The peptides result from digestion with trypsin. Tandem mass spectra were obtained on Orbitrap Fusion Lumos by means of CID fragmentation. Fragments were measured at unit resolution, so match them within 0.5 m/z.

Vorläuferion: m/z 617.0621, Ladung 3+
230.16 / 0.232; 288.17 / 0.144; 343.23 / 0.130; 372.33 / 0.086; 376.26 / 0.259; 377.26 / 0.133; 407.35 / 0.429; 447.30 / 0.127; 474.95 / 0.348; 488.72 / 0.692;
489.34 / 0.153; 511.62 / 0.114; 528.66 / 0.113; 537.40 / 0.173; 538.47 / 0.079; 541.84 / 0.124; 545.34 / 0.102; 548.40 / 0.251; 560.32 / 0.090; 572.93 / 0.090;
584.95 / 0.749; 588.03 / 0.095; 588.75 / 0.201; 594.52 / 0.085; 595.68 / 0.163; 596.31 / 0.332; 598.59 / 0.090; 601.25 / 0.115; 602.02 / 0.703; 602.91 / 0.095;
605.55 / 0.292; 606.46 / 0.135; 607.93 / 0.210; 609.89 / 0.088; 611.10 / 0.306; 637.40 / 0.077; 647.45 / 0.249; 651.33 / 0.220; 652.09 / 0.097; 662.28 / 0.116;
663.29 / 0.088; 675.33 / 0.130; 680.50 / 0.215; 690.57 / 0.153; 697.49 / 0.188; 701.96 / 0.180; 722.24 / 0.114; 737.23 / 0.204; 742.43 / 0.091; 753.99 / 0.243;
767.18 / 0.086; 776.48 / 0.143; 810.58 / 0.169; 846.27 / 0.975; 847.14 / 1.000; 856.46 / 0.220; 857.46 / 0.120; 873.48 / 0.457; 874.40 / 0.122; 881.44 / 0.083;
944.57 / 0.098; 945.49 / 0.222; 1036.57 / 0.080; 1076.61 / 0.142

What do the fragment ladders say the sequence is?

Precursor neutral mass is 1848.164 Da (m/z 617.0621, charge state 3+).

y-ion series, C-terminus onward, starting at 19.018 (water plus a proton):
y1 376.26: +357.24 = K(+229.16)
y2 447.30: +71.04 = A
y3 548.40: +101.10 = T
y4 647.45: +99.05 = V
y5 776.48: +129.03 = E
y6 873.48: +97.00 = P
y7 1036.57: +163.09 = Y
From the last y ion to the intact peptide (MH+): 812.60 = an unread stretch

The steps fix [812.60 Da]YPEVTAK[+229.1629], where a mass stands for residues that they leave open.

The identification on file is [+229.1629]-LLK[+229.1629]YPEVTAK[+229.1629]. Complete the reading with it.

Gap 812.60 -> [+229.1629]-LLK[+229.1629] (812.589)
The peptide's calculated mass is 1848.169 Da.

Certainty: secure, 99%
Fragment ions: {"b1": 343.23, "y1": 376.26, "b3²⁺": 407.35, "y2": 447.30, "b4²⁺": 488.72, "b5²⁺": 537.40, "y3": 548.40, "b6²⁺": 602.02, "precursor-H2O³⁺": 611.10, "y4": 647.45, "b7²⁺": 651.33, "y8²⁺": 697.49, "b8²⁺": 701.96, "y9²⁺": 753.99, "y5": 776.48, "y6": 873.48, "y6+i": 874.40, "y7": 1036.57}